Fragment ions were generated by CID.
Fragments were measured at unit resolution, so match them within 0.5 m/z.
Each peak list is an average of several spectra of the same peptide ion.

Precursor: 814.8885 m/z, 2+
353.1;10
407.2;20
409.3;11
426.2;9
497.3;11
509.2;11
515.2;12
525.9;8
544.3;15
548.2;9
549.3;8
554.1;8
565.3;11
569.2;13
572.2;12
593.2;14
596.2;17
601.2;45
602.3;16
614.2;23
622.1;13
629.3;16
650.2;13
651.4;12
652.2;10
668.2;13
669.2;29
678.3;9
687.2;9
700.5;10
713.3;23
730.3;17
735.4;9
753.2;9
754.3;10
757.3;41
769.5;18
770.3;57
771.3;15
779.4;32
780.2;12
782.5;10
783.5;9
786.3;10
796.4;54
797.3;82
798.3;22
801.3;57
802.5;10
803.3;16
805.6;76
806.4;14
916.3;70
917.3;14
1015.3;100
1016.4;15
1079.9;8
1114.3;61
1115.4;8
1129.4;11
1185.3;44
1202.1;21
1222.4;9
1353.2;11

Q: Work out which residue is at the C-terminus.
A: R (arginine).

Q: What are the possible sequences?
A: DSAGLAVVDAEGHMTR, confident, 99%

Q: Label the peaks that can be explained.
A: 407.2 (y3+), 426.2 (b5-H2O+), 515.2 (b6+), 544.3 (y4+), 593.2 (y11++), 596.2 (b7-H2O+), 601.2 (y5+), 602.3 (y5+ iso1), 614.2 (b7+), 678.3 (y13++), 713.3 (b8+), 730.3 (y6+), 757.3 (y15++), 801.3 (y7+), 805.6 (prec-H2O++), 916.3 (y8+), 917.3 (y8+ iso1), 1015.3 (y9+), 1016.4 (y9+ iso1), 1114.3 (y10+), 1115.4 (y10+ iso1), 1185.3 (y11+), 1222.4 (b13+)

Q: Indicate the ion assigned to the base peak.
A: m/z 1015.3 is due to y9+, that is, the last 9 residues (VDAEGHMTR), charge 1+.

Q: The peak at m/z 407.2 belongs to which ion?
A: m/z: 407.2 | Ion: y3+ | Description: the last 3 residues (MTR), charge 1+

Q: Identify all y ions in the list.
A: y3, y4, y5, y6, y7, y8, y9, y10, y11, y13 and y15.

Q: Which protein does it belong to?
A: Glutamine--fructose-6-phosphate aminotransferase [isomerizing] (glmS, P17169), residues 30 to 45.